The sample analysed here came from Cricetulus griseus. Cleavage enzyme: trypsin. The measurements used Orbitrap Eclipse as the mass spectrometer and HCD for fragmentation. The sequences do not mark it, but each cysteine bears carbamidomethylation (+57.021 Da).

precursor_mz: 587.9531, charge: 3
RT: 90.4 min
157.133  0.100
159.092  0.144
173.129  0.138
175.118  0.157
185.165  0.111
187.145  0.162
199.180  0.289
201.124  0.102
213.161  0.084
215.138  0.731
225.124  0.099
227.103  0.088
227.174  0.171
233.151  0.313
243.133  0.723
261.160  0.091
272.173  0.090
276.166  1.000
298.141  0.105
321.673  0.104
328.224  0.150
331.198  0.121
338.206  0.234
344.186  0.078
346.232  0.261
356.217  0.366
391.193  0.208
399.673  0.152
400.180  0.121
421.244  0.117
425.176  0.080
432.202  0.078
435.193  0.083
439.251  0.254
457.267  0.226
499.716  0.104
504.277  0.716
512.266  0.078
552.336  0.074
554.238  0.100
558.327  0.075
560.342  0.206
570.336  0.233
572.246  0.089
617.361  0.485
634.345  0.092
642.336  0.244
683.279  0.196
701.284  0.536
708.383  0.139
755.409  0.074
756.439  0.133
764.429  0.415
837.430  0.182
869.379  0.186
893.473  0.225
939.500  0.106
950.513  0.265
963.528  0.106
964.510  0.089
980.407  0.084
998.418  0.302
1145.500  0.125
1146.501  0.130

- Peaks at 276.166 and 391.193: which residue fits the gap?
  Spacing 115.027 -> aspartate (D), residue mass 115.027.

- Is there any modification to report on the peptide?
  No, nothing to report.

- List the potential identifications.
  EGHTFEPAEFIIDTR
Posterior probability: 0.99

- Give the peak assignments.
  276.166 [y2], 504.277 [y4], 701.284 [b6], 617.361 [y5], 764.429 [y6], 998.418 [b9], 199.180 [internal II-CO], 893.473 [y7], 391.193 [y3], 683.279 [b6-H2O], 869.379 [b8], 227.174 [internal II], 175.118 [y1], 399.673 [b7 2+], 1146.501 [b10 iso1], 1145.500 [b10], 298.141 [internal EPA], 499.716 [b9 2+], 554.238 [b5-H2O], 261.160 [internal FI], 572.246 [b5], 964.510 [y8], 227.103 [internal EP], 980.407 [b9-H2O], 435.193 [b8 2+], 425.176 [b4]